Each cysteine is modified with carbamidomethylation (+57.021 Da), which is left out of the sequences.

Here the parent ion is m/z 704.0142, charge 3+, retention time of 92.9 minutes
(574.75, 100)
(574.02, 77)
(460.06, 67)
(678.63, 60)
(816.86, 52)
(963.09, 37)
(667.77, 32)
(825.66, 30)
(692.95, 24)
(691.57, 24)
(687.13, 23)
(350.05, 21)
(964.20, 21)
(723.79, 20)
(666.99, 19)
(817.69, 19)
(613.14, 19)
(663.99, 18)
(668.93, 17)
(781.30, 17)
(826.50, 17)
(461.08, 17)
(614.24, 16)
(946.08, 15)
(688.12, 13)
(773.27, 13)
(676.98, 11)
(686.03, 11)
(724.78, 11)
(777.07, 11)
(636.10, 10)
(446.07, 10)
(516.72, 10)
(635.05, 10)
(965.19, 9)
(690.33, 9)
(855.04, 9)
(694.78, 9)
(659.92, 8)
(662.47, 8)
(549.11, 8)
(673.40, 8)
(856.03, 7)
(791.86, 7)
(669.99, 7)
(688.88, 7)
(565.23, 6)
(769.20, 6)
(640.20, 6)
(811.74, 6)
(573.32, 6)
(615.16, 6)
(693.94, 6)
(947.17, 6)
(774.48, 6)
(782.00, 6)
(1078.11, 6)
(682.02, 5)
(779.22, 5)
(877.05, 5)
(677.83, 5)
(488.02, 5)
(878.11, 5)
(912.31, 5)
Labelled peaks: 460.06 is y4 | 659.92 is y6 | 516.72 is y9(2+) | 574.75 is y10(2+) | 667.77 is y11(2+) | 723.79 is y12(2+) | 781.30 is y13(2+) | 855.04 is y14(2+) | 549.11 is b5 | 663.99 is b6 | 777.07 is b7 | 963.09 is b8 | 1078.11 is b9 | 769.20 is b13(2+) | 825.66 is b14(2+) | 816.86 is b14-H2O(2+) | 636.10 is a6 | 461.08 is y4 M+1 | 964.20 is b8 M+1
Top candidate: SSNLFDLWDPFQSLPSTR
Posterior probability: 0.99
Other contenders: none found
Mods: none
Formula: C96H140N24O30
Error: +1.9 ppm
Intensity explained: 45%
Bonds covered: 9 of 17
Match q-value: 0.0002
Observed mass: 2109.021 Da
Order taken from the database: S1-L4, P10-Q12, P15-R18

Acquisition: The proteins had been digested by trypsin. How were the ions fragmented? By CID. Fragment tolerance: 0.5 m/z.